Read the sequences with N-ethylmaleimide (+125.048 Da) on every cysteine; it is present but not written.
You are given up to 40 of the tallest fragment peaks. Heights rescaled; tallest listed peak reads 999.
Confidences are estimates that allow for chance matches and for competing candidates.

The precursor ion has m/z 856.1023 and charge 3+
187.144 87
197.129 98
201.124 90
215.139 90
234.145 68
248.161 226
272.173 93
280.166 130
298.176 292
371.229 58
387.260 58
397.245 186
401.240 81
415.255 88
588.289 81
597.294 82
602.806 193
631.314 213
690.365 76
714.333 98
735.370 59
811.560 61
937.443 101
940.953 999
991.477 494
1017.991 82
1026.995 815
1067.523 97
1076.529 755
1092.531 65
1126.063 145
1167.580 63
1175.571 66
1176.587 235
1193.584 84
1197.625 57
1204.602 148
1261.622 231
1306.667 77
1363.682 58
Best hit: ITTVVATPGQGTDRVQEVSYTDTK
Confidence: 0.90
Lower-ranked matches: none
Error: -2.8 ppm; Matched intensity: 74%; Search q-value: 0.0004; Observed mass: 2565.285 Da; Order not fixed by the main ion series: I1-T2, P8-V18, S19-D22, T23-K24
Peaks accounted for:
187.144 87 a2
197.129 98 b2-H2O
201.124 90 internal-TV
215.139 90 b2
234.145 68 unknown
248.161 226 y2
272.173 93 unknown
280.166 130 unknown
298.176 292 b3-H2O
371.229 58 internal-TVVA
387.260 58 a4
397.245 186 b4-H2O
401.240 81 internal-TTVV
415.255 88 b4
588.289 81 unknown
597.294 82 unknown
602.806 193 unknown
631.314 213 unknown
690.365 76 b14-H2O++
714.333 98 y6
735.370 59 unknown
811.560 61 unknown
937.443 101 unknown
940.953 999 y17++
991.477 494 y18++
1017.991 82 y19-H2O++
1026.995 815 y19++
1067.523 97 y20-H2O++
1076.529 755 y20++
1092.531 65 unknown
1126.063 145 y21++
1167.580 63 y22-H2O++
1175.571 66 unknown
1176.587 235 y22++
1193.584 84 unknown
1197.625 57 unknown
1204.602 148 unknown
1261.622 231 unknown
1306.667 77 unknown
1363.682 58 unknown

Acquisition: The biological source of the sample is Drosophila melanogaster. Experimental condition: strain: S2R+; material: cells; genotype: control knockdown (lacZ dsRNA). Peptides were generated by digestion with trypsin. The spectra come from Q Exactive Plus, and fragmentation was by HCD.